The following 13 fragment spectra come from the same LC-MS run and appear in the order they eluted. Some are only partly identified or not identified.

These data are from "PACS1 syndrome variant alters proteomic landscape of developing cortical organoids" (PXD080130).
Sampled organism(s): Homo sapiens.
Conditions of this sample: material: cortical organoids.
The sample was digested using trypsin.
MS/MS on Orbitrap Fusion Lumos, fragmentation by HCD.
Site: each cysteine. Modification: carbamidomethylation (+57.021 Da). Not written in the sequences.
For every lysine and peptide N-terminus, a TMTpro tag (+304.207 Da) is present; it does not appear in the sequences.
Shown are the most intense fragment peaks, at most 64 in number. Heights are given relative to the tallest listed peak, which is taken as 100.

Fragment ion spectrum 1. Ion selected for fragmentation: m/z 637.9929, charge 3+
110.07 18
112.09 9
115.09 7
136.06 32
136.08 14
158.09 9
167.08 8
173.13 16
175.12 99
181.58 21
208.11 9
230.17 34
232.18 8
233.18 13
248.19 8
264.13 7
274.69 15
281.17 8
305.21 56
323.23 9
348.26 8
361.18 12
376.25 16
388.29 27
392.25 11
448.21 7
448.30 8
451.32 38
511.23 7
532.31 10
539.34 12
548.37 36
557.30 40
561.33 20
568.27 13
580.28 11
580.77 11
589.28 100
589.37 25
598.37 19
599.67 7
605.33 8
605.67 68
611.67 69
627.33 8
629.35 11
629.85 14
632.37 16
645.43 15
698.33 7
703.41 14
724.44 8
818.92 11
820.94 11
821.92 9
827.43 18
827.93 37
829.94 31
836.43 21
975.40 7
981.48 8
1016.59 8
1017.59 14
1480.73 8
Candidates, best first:
#1 AGQAALSERS(ph)PVADR (prob. 0.90)
#2 AGQAALS(ph)ERSPVADR (prob. 0.10)
Too few site-determining ions to place the modification firmly.
Modified residues: phosphorylation on S10; Mass error: +1.7 ppm; Matched intensity: 27%; From protein: E3 ubiquitin-protein ligase TTC3 (TTC3, P53804); Location: 1810-1824; Taxon: Homo sapiens
Peak identities, assuming the first: 112.09: immonium R-NH3; 158.09: y_1-NH3; 175.12: y_1; 305.21: whole tag; 348.26: a_1; 361.18: y_3; 376.25: b_1; 557.30: y_5; 561.33: b_3; 605.33: prec-H3PO4+++; 627.33: y_12-H3PO4++; 629.35: b_10-H3PO4++; 629.85: b_10-H3PO4++ 13C; 632.37: b_4; 703.41: b_5

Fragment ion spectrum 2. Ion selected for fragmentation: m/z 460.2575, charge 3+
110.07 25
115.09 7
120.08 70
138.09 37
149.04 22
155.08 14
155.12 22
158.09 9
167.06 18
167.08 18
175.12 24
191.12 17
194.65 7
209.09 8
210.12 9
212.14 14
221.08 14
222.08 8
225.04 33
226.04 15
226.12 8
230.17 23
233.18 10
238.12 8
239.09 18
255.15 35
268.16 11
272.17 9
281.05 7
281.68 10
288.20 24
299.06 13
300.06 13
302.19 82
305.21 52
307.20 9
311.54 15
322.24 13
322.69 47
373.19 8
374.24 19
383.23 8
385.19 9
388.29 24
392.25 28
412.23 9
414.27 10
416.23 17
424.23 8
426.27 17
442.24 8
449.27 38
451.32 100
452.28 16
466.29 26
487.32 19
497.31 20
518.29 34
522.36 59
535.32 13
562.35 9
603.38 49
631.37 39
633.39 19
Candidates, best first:
#1 NIATS(ph)GK (prob. 0.30)
#2 NIAT(ph)SGK (prob. 0.10)
Too few site-determining ions to place the modification firmly.
Peak identities, assuming the first: 305.21: whole tag; 451.32: y_1; 603.38: b_3

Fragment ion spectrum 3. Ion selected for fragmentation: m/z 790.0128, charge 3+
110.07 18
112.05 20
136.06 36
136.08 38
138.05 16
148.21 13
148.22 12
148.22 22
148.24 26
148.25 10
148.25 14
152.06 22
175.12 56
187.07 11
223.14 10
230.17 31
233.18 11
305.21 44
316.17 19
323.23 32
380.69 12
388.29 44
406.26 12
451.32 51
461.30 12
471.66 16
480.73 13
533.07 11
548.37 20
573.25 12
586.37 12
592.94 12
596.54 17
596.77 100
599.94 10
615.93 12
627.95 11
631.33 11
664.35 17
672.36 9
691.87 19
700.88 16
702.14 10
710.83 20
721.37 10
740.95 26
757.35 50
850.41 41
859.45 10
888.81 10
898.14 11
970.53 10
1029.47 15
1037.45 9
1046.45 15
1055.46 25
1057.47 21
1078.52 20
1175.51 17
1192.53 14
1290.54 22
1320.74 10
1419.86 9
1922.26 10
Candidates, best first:
#1 TEEGEIDYS(ph)AEEGENRR (prob. 0.99)
Modified residues: phosphorylation on S9; Mass error: -1.0 ppm; Matched intensity: 39%; From protein: Heterogeneous nuclear ribonucleoprotein L-like (HNRNPLL, Q8WVV9); Location: 27-43; Taxon: Homo sapiens
Peak identities: 136.08: immonium Y; 175.12: y_1; 223.14: y_3++; 305.21: whole tag; 316.17: y_5++; 380.69: y_6++; 406.26: b_1; 480.73: y_8++; 596.77: y_10-H3PO4++; 631.33: y_5; 664.35: b_3; 710.83: y_12-H3PO4++; 721.37: b_4; 757.35: prec-H3PO4+++; 850.41: b_5; 1029.47: y_9-H3PO4; 1078.52: b_7; 1192.53: y_10-H3PO4

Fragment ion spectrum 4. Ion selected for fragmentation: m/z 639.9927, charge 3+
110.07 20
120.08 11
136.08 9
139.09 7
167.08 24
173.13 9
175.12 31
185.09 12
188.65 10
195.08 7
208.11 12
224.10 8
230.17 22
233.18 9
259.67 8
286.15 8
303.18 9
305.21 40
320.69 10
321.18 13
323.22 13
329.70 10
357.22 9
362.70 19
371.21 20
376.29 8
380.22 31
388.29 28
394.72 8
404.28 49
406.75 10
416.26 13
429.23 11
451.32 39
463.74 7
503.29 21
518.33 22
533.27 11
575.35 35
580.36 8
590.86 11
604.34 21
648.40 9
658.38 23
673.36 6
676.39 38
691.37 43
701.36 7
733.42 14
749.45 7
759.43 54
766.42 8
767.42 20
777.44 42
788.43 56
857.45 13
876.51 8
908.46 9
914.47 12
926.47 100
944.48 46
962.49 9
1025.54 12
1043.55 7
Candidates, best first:
#1 VNGTTVSS(ph)PSTSLQR (prob. 0.98)
Modified residues: phosphorylation on S8; Mass error: +1.7 ppm; Matched intensity: 54%; From protein: Dystrophin (DMD, P11532); Location: 3606-3620; Taxon: Homo sapiens
Peak identities: 167.08: internal PS-H2O; 175.12: y_1; 185.09: internal PS; 286.15: y_2-NH3; 303.18: y_2; 305.21: whole tag; 376.29: a_1; 394.72: y_7++; 404.28: b_1; 416.26: y_3; 429.23: y_8-H3PO4++; 503.29: y_4; 518.33: b_2; 575.35: b_3; 604.34: y_5; 648.40: a_4; 658.38: b_4-H2O; 673.36: y_6-H2O; 676.39: b_4; 691.37: y_6; 749.45: a_5; 759.43: b_5-H2O; 777.44: b_5; 788.43: y_7; 857.45: y_8-H3PO4; 876.51: b_6; 944.48: y_9-H3PO4; 1043.55: y_10-H3PO4

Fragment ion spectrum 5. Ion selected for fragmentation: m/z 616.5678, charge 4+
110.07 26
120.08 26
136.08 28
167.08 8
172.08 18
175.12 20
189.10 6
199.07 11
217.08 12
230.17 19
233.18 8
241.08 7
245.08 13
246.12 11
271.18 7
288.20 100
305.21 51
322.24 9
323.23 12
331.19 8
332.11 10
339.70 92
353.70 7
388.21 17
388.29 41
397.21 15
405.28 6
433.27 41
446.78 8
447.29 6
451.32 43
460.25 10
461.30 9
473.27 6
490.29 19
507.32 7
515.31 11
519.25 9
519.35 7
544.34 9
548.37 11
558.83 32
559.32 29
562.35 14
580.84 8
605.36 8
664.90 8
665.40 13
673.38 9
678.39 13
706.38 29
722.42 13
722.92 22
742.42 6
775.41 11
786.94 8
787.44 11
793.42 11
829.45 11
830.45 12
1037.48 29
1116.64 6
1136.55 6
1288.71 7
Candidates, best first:
#1 QGS(ph)FSEDVISHKGDLR (prob. 0.99)
Modified residues: phosphorylation on S3; Mass error: -1.3 ppm; Matched intensity: 57%; From protein: Microtubule-actin cross-linking factor 1, isoforms 1/2/3/4/5 (MACF1, Q9UPN3); Location: 3925-3940; Taxon: Homo sapiens
Peak identities: 110.07: immonium H; 120.08: immonium F; 175.12: y_1; 199.07: internal SE-H2O; 217.08: internal SE; 245.08: internal ED; 271.18: y_2-NH3; 288.20: y_2; 305.21: whole tag; 332.11: internal SED; 405.28: a_1; 433.27: b_1; 446.78: y_5++; 460.25: y_4; 473.27: b_2-NH3; 490.29: b_2; 515.31: y_6++; 558.83: y_7++; 559.32: b_3-H3PO4; 605.36: internal KGD; 664.90: y_9++; 665.40: y_9++ 13C; 706.38: b_4-H3PO4; 722.42: y_10++; 722.92: y_10++ 13C; 742.42: internal HKGD; 786.94: y_11++; 787.44: y_11++ 13C; 793.42: b_5-H3PO4; 830.45: y_12++; 1037.48: b_7-H3PO4; 1116.64: y_7; 1136.55: b_8-H3PO4

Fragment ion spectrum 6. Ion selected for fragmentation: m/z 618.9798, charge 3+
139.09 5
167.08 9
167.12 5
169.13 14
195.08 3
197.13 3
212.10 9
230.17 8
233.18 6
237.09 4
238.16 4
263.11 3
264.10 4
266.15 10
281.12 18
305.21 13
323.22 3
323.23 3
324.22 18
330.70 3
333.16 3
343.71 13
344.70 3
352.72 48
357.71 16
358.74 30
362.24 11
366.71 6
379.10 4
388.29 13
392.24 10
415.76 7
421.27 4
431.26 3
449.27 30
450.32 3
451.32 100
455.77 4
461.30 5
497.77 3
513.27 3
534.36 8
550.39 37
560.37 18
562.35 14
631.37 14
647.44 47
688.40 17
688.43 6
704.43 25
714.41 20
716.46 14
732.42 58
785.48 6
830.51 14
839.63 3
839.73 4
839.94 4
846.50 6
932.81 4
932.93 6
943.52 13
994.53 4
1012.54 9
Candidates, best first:
#1 GSIS(ph)TPNS(ph)PVK (prob. 0.75)
#2 GSIST(ph)PNS(ph)PVK (prob. 0.25)
Too few site-determining ions to place the modification firmly.
From protein: Tetratricopeptide repeat protein 28 (TTC28, Q96AY4); Location: 2101-2111; Taxon: Homo sapiens
Peak identities, assuming the first: 169.13: internal PV-CO; 197.13: internal PV; 212.10: internal PN; 305.21: whole tag; 324.22: y_3++; 358.74: y_4-H3PO4++; 362.24: b_1; 379.10: internal PNS(ph); 415.76: y_5-H3PO4++; 421.27: a_2; 431.26: b_2-H2O; 449.27: b_2; 451.32: y_1; 513.27: y_6++; 534.36: a_3; 550.39: y_2; 562.35: b_3; 631.37: b_4-H3PO4; 647.44: y_3; 716.46: y_4-H3PO4; 732.42: b_5-H3PO4; 830.51: y_5-H3PO4; 943.52: b_7-H3PO4

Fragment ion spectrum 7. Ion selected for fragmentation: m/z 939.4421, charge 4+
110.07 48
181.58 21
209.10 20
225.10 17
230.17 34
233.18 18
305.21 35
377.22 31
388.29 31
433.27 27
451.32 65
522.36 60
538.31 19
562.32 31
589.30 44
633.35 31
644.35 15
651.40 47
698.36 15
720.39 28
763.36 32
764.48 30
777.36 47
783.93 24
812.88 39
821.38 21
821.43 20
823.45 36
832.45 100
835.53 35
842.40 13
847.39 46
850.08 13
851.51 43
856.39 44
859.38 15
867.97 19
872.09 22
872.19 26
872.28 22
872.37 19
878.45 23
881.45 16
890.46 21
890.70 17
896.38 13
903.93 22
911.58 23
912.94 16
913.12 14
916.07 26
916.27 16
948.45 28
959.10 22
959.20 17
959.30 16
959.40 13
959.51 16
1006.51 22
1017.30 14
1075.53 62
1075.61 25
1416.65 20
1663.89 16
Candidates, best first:
#1 QEASTGQS(ph)PEDHASLAPPLS(ph)PDHSSLEAK (prob. 0.99)
Modified residues: phosphorylation on S8 and phosphorylation on S20; Mass error: -0.8 ppm; Matched intensity: 59%; From protein: Nestin (NES, P48681); Location: 452-480; Taxon: Homo sapiens
Peak identities: 110.07: immonium H; 209.10: internal HA; 225.10: internal HS; 305.21: whole tag; 433.27: b_1; 451.32: y_1; 522.36: y_2; 538.31: y_7++; 562.32: b_2; 633.35: b_3; 644.35: y_9++; 651.40: y_3; 720.39: b_4; 764.48: y_4; 777.36: b_12-H3PO4++; 783.93: y_12-H3PO4++; 812.88: b_13-H3PO4++; 821.43: b_5; 832.45: y_13-H3PO4++; 851.51: y_5; 856.39: b_14-H3PO4++; 867.97: y_14-H3PO4++; 878.45: b_6; 881.45: y_13++; 896.38: b_14-H2O++; 912.94: b_15-H3PO4++; 948.45: b_16-H3PO4++; 1006.51: b_7; 1075.53: b_8-H3PO4; 1075.61: y_7; 1416.65: b_11-H3PO4; 1663.89: y_13-H3PO4

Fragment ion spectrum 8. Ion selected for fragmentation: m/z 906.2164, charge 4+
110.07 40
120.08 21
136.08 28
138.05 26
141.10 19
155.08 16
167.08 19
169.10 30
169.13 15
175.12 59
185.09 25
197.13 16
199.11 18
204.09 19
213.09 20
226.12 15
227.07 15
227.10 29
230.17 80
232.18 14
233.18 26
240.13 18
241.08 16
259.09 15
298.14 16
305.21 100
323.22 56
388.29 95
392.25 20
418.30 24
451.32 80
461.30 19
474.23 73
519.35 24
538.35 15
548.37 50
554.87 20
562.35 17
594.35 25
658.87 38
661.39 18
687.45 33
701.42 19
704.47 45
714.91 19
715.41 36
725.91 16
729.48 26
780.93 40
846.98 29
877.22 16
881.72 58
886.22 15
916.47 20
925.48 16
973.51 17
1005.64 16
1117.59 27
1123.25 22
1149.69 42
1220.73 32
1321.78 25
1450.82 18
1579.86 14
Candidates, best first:
#1 SFSKEELMSS(ph)DLEETAGSTSIPKR (prob. 0.50)
#2 SFSKEELMS(ph)SDLEETAGSTSIPKR (prob. 0.45)
Too few site-determining ions to place the modification firmly.
From protein: Nucleolar protein 56 (NOP56, O00567); Location: 511-534; Taxon: Homo sapiens
Peak identities, assuming the first: 120.08: immonium F; 175.12: y_1; 305.21: whole tag; 392.25: b_1; 594.35: b_5++; 658.87: b_6++; 661.39: y_10++; 687.45: y_3-NH3; 704.47: y_3; 715.41: b_7++; 725.91: y_11++; 780.93: b_8++; 846.98: y_13++; 881.72: prec-H3PO4++++; 916.47: b_11-H3PO4++; 1005.64: y_6; 1149.69: y_8; 1220.73: y_9; 1321.78: y_10; 1450.82: y_11; 1579.86: y_12

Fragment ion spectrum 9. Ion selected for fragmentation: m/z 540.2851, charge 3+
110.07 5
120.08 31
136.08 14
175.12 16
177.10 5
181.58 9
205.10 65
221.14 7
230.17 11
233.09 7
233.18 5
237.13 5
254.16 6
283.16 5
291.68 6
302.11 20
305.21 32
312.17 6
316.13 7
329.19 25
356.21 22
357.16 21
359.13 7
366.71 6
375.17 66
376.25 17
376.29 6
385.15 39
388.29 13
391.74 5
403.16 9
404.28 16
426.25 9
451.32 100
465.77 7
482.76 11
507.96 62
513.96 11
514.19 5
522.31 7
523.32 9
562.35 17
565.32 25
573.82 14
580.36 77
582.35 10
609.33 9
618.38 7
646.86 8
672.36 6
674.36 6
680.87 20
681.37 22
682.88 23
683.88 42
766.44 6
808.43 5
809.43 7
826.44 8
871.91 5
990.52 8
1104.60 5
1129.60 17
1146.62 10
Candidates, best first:
#1 AFS(ph)FSLPRPGR (prob. 0.75)
#2 AFSFS(ph)LPRPGR (prob. 0.15)
Too few site-determining ions to place the modification firmly.
From protein: RAS guanyl-releasing protein 2 (RASGRP2, Q7LDG7); Location: 574-584; Taxon: Homo sapiens
Peak identities, assuming the first: 120.08: immonium F; 175.12: y_1; 283.16: y_5-NH3++; 291.68: y_5++; 305.21: whole tag; 312.17: y_3-NH3; 329.19: y_3; 376.25: b_1; 391.74: y_7++; 523.32: b_2; 565.32: y_5-NH3; 582.35: y_5; 826.44: b_5-H3PO4

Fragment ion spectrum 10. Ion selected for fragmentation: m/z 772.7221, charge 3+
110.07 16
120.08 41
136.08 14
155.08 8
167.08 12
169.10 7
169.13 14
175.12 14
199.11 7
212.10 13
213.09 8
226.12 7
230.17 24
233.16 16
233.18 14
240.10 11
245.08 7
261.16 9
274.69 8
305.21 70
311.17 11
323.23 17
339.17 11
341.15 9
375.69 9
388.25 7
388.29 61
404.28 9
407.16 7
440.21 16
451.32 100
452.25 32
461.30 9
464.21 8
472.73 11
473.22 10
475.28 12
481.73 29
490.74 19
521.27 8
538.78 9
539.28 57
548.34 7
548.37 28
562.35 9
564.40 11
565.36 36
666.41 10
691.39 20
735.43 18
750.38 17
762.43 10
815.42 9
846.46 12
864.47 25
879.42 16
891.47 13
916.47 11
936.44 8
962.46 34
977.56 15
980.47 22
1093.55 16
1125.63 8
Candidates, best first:
#1 LT(ph)TQRQEIES(ph)TNK (prob. 0.50)
#2 LTT(ph)QRQEIES(ph)TNK (prob. 0.45)
Too few site-determining ions to place the modification firmly.
From protein: Intersectin-1 (ITSN1, Q15811); Location: 503-515; Taxon: Homo sapiens
Peak identities, assuming the first: 305.21: whole tag; 451.32: y_1; 472.73: y_5-H2O++; 473.22: y_5-NH3++; 481.73: y_5++; 548.34: y_2-NH3; 565.36: y_2; 666.41: y_3; 735.43: y_4-H3PO4; 864.47: y_5-H3PO4; 962.46: y_5; 977.56: y_6-H3PO4

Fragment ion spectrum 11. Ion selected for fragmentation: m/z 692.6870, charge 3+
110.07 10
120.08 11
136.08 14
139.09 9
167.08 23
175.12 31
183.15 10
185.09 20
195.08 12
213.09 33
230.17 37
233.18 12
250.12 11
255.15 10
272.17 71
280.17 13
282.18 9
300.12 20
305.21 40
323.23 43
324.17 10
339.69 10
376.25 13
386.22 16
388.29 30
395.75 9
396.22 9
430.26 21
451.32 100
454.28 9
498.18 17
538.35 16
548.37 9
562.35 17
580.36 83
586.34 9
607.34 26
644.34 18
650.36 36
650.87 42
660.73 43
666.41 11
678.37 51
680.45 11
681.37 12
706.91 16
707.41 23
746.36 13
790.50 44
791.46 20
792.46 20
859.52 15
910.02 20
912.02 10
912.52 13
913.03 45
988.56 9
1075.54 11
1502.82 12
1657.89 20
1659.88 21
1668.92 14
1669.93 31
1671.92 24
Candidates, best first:
#1 SSQALLSQLYQS(ph)PNR (prob. 0.90)
Modified residues: phosphorylation on S12; Mass error: +0.9 ppm; Matched intensity: 16%; From protein: ELAV-like protein 4 (ELAVL4, P26378); Location: 222-236; Taxon: Homo sapiens
Peak identities: 136.08: immonium Y; 175.12: y_1; 305.21: whole tag; 386.22: y_3; 607.34: b_3; 678.37: b_4; 746.36: y_6-H3PO4; 791.46: b_5; 792.46: b_5 13C

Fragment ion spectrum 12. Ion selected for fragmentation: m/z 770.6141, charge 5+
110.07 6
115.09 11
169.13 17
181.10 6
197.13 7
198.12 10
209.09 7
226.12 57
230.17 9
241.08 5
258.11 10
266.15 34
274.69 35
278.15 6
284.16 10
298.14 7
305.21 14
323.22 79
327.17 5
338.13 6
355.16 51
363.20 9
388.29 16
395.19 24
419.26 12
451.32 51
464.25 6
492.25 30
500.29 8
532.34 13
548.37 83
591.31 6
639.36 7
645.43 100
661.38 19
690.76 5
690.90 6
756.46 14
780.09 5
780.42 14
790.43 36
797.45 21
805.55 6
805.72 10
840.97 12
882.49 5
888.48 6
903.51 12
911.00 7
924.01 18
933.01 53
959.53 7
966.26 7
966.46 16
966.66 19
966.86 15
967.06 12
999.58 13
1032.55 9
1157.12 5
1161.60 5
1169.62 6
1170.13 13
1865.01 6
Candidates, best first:
#1 NLEELEEKST(ph)TPPPAEPVSLPQEPPK (prob. 0.50)
#2 NLEELEEKSTT(ph)PPPAEPVSLPQEPPK (prob. 0.40)
#3 NLEELEEKS(ph)TTPPPAEPVSLPQEPPK (prob. 0.10)
Too few site-determining ions to place the modification firmly.
From protein: Ras GTPase-activating protein-binding protein 2 (G3BP2, Q9UN86); Location: 217-242; Taxon: Homo sapiens
Peak identities, assuming the first: 169.13: internal PV-CO; 197.13: internal PV; 198.12: internal PQ-CO; 226.12: internal PQ; 258.11: internal QE; 266.15: internal PPA; 274.69: y_2++; 284.16: internal PVS; 298.14: internal PAE; 305.21: whole tag; 323.22: y_3++; 355.16: internal PQE; 363.20: internal PPPA; 395.19: internal PPAE; 419.26: b_1; 451.32: y_1; 492.25: internal PPPAE; 500.29: y_6++; 532.34: b_2; 548.37: y_2; 591.31: internal PPAEPV; 645.43: y_3; 661.38: b_3; 756.46: y_4-H2O; 790.43: b_4; 797.45: b_8++; 840.97: b_9++; 882.49: b_10-H3PO4++; 903.51: b_5; 933.01: b_11-H3PO4++; 999.58: y_6; 1032.55: b_6; 1161.60: b_7; 1865.01: b_11-H3PO4

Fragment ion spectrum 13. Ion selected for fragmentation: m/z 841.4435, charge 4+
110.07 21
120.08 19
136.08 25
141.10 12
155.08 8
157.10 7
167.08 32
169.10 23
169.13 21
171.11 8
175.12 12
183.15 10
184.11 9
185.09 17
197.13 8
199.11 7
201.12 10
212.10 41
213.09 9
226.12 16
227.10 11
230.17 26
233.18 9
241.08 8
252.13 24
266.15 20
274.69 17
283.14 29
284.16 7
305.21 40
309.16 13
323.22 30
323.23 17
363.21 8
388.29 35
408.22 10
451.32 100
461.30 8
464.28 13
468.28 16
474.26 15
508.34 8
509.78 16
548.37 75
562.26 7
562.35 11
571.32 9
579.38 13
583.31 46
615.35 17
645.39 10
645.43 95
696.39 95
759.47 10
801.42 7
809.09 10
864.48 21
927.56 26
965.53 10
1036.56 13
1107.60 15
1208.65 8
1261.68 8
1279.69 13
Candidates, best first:
#1 YDIPATAATATS(ph)PTPNPVPSVPANPPK (prob. 0.55)
#2 YDIPATAATATSPT(ph)PNPVPSVPANPPK (prob. 0.30)
#3 YDIPATAATATSPTPNPVPS(ph)VPANPPK (prob. 0.10)
Too few site-determining ions to place the modification firmly.
From protein: Host cell factor 1 (HCFC1, P51610); Location: 400-426; Taxon: Homo sapiens
Peak identities, assuming the first: 136.08: immonium Y; 141.10: internal PA-CO; 157.10: internal PS-CO; 167.08: internal PS-H2O; 169.10: internal PA; 169.13: internal PV-CO; 171.11: internal PT-CO; 184.11: internal PN-CO; 185.09: internal PS; 197.13: internal PV; 199.11: internal PT; 212.10: internal PN; 266.15: internal VPS-H2O; 274.69: y_2++; 283.14: internal PAN; 284.16: internal VPS; 305.21: whole tag; 309.16: internal PNP; 323.22: y_3++; 408.22: internal PNPV; 451.32: y_1; 464.28: y_6++; 468.28: b_1; 548.37: y_2; 583.31: b_2; 645.43: y_3; 696.39: b_3; 759.47: y_4; 864.48: b_5; 927.56: y_6; 965.53: b_6; 1036.56: b_7; 1107.60: b_8; 1208.65: b_9; 1261.68: b_10-H2O; 1279.69: b_10